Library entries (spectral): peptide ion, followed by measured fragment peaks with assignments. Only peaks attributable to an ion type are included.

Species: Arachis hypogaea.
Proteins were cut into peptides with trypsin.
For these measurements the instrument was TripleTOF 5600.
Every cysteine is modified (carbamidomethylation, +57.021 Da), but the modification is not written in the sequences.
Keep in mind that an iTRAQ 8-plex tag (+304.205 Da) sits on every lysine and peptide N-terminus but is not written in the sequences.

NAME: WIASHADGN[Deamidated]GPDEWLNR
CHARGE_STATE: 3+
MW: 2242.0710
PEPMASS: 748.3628
idx       mz        rel_int   label
1         110.070   46        immonium H
2         175.117   10        y(1)
3         491.289   38        b(1)
4         588.317   12        y(4)
5         604.374   27        b(2)
6         675.411   24        b(3)
7         717.359   17        y(5)
8         744.446   17        b(4)-H2O
9         762.453   13        b(4)
10        881.494   9         b(5)-H2O
11        899.495   11        b(5)
12        929.466   10        y(7)
13        970.527   9         b(6)
14        986.466   58        y(8)
15        1101.509  8         y(9)
16        1158.514  25        y(10)
17        1257.596  15        b(9)
18        1273.557  16        y(11)
19        1344.563  16        y(12)
20        2243.078  100       precursor
Reliability: 99%

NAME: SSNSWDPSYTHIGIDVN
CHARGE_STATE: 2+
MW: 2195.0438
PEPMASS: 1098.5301
idx       mz        rel_int   label
1         110.071   14        immonium H
2         392.247   16        b(1)
3         517.263   14        y(5)
4         593.315   26        b(3)
5         652.363   20        a(4)
6         680.347   42        b(4)
7         699.346   20        int(PSYTHI)
8         767.400   28        y(7)
9         775.362   22        b(11)-NH3^2
10        981.476   96        b(6)
11        1147.537  15        b(8)-H2O
12        1165.555  17        b(8)
13        1198.592  22        y(11)-NH3
14        1215.609  100       y(11)
15        1328.600  26        b(9)
16        1429.675  22        b(10)
17        1566.721  30        b(11)
18        1679.798  44        b(12)
19        2063.986  62        b(16)
Reliability: 99%